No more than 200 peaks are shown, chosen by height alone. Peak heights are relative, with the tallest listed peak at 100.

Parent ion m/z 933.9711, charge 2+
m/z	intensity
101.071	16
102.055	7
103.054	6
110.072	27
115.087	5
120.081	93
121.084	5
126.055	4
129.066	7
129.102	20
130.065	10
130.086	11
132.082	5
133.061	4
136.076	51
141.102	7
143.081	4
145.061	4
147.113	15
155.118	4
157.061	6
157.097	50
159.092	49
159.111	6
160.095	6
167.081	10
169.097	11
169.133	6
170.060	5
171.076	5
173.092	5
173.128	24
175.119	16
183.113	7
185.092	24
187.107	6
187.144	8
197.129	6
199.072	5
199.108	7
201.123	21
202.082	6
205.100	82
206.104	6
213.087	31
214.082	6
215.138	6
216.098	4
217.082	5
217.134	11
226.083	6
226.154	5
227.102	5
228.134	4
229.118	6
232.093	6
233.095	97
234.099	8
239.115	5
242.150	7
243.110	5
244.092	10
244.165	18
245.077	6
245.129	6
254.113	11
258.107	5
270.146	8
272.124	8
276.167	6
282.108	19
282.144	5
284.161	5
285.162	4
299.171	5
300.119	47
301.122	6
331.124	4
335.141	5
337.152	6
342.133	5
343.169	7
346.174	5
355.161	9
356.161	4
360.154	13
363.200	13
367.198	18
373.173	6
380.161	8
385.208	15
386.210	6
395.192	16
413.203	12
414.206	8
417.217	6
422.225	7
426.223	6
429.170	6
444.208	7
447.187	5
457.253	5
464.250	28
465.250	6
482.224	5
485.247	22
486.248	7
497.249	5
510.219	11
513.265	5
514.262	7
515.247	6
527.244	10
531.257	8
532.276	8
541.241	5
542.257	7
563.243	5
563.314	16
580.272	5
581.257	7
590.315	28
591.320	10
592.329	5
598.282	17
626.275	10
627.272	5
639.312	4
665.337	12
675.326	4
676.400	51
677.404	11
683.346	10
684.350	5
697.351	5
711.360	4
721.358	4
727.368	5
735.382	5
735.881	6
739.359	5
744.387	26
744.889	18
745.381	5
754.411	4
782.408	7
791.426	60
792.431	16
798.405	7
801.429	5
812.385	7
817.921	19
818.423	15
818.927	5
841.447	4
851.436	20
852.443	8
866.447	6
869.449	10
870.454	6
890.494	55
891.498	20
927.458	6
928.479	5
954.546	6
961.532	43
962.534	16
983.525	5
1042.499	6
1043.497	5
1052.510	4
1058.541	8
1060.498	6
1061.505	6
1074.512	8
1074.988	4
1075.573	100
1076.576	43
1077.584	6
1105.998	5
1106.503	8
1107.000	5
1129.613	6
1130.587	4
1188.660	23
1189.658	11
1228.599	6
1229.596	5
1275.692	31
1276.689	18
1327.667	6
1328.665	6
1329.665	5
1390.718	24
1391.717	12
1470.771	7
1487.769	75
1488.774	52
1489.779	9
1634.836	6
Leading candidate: TMFPDSINAVDLVTSTR
Assignment confidence: very high
Formula: C80H131N21O28S
Share of listed intensity explained: 56%
Protein match: Caper, isoform A (Caper, Q9VM49)
Position in protein: 573-589
Taxon: Drosophila melanogaster
Observed mass: 1865.928 Da
Order not fixed by the main ion series: T1-M2
Annotated peaks: 120.081 immonium F, 121.084 immonium F 13C, 173.128 SI-CO internal, 175.119 y1, 183.113 SI-H2O internal, 185.092 PD-CO internal, 201.123 SI internal, 205.100 a2, 206.104 a2 13C, 213.087 PD internal, 217.134 FP-CO internal, 228.134 IN internal, 229.118 DL internal, 233.095 b2, 234.099 b2 13C, 245.129 FP internal, 276.167 y2, 282.108 PDS-H2O internal, 299.171 INA internal, 300.119 PDS internal, 301.122 PDS internal 13C, 346.174 y3-NH3, 360.154 FPD internal, 363.200 y3, 380.161 b3, 413.203 PDSI internal, 447.187 FPDS internal, 464.250 y4, 465.250 y4 13C, 527.244 PDSIN internal, 563.314 y5, 598.282 PDSINA internal, 676.400 y6, 677.404 y6 13C, 735.382 y14-H2O 2+, 735.881 y14-NH3 2+, 744.387 y14 2+, 744.889 y14 2+ 13C, 791.426 y7, 792.431 y7 13C, 817.921 y15 2+, 818.423 y15 2+ 13C, 818.927 y15 2+ 13C2, 890.494 y8, 891.498 y8 13C, 961.532 y9, 962.534 y9 13C, 1058.541 y10-NH3, 1075.573 y10, 1076.576 y10 13C, 1077.584 y10 13C2, 1188.660 y11, 1189.658 y11 13C, 1275.692 y12, 1276.689 y12 13C, 1390.718 y13, 1391.717 y13 13C, 1487.769 y14, 1488.774 y14 13C, 1489.779 y14 13C2, 1634.836 y15

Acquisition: The biological source of the sample is Drosophila melanogaster. Enzyme used for proteolysis: trypsin. The instrument was Q Exactive, and the fragmentation method was HCD.